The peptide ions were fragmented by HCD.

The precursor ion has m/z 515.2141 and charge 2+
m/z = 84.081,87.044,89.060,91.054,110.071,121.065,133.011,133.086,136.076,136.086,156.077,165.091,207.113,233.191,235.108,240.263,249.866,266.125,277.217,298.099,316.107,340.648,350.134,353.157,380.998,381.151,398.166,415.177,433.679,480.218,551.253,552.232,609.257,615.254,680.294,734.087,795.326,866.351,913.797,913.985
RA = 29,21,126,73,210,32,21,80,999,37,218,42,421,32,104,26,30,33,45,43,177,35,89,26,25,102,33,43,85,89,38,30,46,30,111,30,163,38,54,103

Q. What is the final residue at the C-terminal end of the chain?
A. Histidine (H).

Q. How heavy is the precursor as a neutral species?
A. Multiplying (m/z − 1.00728) by 2 gives a neutral mass of 1028.414 Da.

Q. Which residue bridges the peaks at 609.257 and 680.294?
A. That is a gap of 71.037, so it matches alanine (A) (residue mass 71.037).

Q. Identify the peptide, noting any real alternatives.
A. YADAGHVC(cam)H
Estimated confidence: 0.99

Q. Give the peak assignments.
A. imm. H 110.071 | imm. Y 136.076 | y1 156.077 | a2 207.113 | b2 235.108 | internal AGH 266.125 | y2-H2O 298.099 | y2 316.107 | y6 2+ 340.648 | b3 350.134 | internal DAGH 381.151 | y7 2+ 398.166 | y3 415.177 | y8 2+ 433.679 | y4 552.232 | y5 609.257 | b6 615.254 | y6 680.294 | y7 795.326 | y8 866.351

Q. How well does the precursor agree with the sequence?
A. Theory gives m/z 515.2140; the error is then +0.2 ppm.

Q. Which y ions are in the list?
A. y1, y2, y3, y4, y5, y6, y7 and y8.

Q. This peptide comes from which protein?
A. Epidermal growth factor receptor (EGFR, P00533), residues 610 to 618.

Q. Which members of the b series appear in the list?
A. b2, b3 and b6.